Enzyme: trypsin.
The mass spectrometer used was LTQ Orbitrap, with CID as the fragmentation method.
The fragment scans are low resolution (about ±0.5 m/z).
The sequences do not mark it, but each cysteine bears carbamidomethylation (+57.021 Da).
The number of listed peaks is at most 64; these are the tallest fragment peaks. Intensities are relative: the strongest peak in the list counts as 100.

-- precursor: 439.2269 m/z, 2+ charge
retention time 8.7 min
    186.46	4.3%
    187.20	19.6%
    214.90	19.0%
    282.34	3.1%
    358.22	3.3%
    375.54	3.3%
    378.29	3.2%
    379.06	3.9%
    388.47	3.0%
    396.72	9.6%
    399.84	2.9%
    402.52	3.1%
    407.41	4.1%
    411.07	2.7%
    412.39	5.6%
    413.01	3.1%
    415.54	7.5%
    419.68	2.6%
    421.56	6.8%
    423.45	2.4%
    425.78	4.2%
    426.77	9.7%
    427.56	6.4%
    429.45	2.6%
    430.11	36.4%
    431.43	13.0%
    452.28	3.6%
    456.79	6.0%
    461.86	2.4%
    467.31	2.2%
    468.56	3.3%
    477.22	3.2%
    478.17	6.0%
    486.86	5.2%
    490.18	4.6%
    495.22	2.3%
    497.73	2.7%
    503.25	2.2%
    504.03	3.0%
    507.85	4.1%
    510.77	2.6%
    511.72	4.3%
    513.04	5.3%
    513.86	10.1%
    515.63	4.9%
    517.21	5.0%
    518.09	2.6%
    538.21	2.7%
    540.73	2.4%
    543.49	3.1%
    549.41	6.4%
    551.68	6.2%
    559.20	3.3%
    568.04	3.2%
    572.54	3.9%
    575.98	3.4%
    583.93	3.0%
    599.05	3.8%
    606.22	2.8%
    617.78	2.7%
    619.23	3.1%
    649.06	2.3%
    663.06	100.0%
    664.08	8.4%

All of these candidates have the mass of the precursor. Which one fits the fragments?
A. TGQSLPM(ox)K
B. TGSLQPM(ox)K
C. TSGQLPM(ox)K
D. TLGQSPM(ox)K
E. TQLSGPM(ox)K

D.

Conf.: very likely
Fragment assignments:
* 663.06 = y6+
* 430.11 = precursor-H2O++
* 214.90 = b2+
* 664.08 = y6+ M+1